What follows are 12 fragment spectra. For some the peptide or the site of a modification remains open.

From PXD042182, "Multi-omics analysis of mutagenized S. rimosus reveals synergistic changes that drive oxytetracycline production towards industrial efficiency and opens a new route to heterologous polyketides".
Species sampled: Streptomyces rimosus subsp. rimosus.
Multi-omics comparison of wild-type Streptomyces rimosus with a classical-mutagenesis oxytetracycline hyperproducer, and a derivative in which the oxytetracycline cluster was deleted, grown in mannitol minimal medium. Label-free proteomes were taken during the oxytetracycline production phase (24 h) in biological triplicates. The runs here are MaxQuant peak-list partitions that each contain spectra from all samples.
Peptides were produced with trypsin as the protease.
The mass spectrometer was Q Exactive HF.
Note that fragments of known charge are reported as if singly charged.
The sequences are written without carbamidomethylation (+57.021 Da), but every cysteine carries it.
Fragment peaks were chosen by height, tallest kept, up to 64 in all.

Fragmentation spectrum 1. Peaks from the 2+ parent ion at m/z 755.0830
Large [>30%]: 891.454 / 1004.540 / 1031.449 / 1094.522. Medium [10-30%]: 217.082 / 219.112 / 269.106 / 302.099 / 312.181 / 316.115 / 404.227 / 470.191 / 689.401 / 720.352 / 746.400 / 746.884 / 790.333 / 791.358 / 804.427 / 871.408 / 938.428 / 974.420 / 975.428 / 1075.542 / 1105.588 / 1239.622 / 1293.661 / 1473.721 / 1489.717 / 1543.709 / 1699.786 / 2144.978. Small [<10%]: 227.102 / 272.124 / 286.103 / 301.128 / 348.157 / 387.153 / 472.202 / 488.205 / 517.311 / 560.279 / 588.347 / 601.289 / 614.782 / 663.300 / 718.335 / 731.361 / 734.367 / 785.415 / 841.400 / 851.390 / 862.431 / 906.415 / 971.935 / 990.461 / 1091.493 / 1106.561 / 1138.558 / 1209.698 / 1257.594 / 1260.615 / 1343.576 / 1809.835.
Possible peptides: no reliable match

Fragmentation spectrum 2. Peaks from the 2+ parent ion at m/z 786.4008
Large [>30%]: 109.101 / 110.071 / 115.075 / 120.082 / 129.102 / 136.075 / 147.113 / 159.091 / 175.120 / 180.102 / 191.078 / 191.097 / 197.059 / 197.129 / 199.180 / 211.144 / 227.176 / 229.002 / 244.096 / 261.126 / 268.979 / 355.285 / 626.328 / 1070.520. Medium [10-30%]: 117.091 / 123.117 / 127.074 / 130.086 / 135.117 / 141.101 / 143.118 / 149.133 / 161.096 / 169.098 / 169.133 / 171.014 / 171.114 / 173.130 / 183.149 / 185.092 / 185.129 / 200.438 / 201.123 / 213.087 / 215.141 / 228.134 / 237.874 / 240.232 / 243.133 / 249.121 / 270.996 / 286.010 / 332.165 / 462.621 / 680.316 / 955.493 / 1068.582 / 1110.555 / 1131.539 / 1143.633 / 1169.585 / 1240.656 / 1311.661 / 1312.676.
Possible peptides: no peptide assigned

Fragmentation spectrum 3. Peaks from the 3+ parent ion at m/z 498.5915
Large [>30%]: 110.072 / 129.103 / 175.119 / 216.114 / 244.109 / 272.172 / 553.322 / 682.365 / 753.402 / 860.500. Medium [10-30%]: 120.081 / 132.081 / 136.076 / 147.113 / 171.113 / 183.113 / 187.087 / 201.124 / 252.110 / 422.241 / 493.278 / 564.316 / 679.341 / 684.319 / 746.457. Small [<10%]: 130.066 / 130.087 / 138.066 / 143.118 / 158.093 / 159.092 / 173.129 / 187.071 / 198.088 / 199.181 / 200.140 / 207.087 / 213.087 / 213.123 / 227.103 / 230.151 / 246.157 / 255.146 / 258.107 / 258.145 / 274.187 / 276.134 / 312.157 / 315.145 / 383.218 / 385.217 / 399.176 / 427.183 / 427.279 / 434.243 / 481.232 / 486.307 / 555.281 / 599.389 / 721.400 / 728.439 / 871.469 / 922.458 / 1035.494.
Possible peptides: no reliable match

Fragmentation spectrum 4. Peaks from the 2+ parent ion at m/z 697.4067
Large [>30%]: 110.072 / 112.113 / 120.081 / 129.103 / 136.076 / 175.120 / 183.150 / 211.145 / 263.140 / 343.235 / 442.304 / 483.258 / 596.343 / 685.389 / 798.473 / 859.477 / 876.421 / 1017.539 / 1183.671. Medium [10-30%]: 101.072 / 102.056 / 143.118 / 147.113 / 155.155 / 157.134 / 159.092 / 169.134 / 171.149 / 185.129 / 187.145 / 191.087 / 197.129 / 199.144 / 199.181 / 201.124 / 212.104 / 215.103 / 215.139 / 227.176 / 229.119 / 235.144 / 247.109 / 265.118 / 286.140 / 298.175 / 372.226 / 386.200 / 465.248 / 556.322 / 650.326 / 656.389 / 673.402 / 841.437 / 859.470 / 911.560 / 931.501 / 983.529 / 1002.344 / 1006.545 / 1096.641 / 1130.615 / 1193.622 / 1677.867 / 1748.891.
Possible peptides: no reliable match

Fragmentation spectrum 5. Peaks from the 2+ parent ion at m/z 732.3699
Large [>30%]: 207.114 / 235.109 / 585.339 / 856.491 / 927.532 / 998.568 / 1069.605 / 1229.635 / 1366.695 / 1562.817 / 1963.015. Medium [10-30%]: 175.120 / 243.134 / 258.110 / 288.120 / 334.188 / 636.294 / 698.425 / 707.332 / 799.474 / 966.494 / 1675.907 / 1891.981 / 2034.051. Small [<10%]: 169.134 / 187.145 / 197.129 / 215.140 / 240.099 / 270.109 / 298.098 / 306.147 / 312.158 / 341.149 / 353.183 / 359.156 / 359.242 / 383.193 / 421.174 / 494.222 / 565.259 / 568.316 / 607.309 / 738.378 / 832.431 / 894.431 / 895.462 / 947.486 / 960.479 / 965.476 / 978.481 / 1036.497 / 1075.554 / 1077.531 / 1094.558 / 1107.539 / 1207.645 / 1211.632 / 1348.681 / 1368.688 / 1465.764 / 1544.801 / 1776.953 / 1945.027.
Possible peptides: none found

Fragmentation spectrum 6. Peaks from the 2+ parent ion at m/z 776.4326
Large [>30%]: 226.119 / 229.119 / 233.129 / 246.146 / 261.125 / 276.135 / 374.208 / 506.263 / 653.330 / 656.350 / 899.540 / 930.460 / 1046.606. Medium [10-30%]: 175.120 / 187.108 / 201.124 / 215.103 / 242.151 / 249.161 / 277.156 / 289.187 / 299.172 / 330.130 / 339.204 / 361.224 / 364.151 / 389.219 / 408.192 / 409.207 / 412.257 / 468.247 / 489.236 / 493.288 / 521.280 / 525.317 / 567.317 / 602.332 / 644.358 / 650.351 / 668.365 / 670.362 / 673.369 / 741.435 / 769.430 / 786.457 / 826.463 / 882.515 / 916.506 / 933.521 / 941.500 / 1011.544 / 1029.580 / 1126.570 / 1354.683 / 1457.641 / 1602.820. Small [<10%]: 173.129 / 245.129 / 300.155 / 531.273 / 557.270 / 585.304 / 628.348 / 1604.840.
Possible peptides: no reliable match

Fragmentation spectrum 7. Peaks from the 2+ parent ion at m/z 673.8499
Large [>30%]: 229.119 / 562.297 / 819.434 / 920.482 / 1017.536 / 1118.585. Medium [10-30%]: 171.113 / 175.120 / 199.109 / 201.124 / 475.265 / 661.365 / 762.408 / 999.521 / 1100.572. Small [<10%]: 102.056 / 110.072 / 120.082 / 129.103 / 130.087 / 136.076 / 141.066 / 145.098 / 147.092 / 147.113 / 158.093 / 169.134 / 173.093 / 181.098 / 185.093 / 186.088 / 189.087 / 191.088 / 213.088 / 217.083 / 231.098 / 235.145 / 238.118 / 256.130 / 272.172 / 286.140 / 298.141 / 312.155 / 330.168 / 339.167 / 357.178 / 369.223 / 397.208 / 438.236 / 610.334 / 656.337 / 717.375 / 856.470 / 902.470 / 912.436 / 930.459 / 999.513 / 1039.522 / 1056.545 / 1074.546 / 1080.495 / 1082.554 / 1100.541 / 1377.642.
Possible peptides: not identified

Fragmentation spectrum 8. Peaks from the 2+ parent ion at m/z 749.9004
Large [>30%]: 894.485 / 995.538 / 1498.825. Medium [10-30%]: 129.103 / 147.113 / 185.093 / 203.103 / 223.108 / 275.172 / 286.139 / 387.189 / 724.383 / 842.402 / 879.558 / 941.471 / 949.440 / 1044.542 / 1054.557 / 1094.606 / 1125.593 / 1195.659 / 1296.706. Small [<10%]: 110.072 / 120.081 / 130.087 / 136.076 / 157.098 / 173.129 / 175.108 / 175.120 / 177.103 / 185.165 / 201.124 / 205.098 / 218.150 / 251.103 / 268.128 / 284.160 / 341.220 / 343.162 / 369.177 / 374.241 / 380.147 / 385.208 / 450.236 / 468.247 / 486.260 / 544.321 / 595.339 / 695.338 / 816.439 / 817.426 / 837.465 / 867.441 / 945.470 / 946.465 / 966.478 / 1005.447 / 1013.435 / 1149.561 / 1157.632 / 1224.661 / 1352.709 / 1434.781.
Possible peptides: unassigned

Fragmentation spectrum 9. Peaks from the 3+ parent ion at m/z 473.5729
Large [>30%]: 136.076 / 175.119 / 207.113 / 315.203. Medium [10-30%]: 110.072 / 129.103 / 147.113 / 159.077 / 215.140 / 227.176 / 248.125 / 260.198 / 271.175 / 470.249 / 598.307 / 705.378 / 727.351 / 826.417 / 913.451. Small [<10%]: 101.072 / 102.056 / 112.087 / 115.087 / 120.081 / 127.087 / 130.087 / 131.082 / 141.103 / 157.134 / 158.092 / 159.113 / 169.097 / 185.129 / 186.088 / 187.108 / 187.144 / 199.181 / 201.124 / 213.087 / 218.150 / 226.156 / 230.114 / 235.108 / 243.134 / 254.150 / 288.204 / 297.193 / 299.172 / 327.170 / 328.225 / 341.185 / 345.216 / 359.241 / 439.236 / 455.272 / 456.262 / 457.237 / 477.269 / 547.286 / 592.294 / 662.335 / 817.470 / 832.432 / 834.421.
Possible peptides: not identified

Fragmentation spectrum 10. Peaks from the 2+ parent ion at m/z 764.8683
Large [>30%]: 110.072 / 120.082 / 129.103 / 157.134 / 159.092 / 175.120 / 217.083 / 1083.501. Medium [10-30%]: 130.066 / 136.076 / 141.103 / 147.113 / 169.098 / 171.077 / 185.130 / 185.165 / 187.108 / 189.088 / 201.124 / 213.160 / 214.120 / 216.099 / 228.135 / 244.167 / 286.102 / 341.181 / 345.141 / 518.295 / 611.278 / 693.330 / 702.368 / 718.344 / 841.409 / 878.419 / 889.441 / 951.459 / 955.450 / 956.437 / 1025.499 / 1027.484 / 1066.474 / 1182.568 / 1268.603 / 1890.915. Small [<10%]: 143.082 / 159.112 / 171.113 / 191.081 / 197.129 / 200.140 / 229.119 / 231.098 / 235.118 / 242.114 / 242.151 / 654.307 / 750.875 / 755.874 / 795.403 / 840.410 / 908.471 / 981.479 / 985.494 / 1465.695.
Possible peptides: unknown

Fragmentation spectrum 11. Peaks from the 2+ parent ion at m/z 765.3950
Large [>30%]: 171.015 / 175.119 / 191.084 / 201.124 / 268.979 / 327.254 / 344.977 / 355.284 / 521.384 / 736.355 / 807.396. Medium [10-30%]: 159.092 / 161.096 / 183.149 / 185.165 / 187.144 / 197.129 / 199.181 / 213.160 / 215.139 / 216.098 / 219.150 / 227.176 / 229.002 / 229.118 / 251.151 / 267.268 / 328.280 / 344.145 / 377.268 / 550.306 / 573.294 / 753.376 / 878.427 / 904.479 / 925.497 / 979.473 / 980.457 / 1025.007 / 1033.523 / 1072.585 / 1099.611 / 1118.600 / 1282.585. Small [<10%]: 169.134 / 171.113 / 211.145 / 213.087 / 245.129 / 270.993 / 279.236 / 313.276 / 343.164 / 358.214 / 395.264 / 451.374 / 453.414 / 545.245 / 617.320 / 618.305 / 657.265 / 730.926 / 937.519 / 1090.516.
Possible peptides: none found

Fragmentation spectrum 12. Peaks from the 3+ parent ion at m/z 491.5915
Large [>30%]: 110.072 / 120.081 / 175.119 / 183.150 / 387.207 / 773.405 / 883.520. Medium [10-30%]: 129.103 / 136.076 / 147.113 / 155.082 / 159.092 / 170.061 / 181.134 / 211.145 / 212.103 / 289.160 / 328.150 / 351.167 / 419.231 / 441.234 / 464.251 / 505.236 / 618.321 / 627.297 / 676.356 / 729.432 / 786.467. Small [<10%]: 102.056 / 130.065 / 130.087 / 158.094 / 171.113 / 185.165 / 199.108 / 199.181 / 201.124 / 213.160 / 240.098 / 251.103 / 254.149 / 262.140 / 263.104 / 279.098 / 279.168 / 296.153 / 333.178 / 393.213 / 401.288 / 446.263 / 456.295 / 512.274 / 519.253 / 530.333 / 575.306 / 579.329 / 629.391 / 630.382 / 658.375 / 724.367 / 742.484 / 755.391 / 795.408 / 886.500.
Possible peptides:
1. VLDAEDLVITDNR (likely, 75%)
Explained peaks: 175.12 (y1), 618.32 (y5), 464.25 (y8-H2O 2+), 289.16 (y2), 505.24 (y4), 185.17 (a2), 158.09 (y1-NH3), 102.06 (E immonium), 213.16 (b2)